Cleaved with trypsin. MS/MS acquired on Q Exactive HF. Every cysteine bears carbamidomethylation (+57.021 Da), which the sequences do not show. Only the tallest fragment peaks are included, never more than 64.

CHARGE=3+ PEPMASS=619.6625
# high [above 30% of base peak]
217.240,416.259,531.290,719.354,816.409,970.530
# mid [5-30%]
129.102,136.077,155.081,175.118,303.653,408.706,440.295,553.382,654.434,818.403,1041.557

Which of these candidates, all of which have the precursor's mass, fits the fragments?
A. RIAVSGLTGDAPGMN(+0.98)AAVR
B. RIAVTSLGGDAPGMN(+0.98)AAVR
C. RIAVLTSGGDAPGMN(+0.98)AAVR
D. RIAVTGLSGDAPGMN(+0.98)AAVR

The answer is RIAVLTSGGDAPGMN(+0.98)AAVR, option C. Number of matched b and y ions: 9 for A, 9 for B, 11 for C and 9 for D.

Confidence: very strong
Interpreted peaks: internal-PG (155.08) | y1 (175.12) | y8(2+) (408.71) | y4 (416.26) | b4 (440.30) | y5 (531.29) | b5 (553.38) | b6 (654.43) | y7 (719.35) | y8 (816.41) | b10 (970.53) | b11 (1041.56)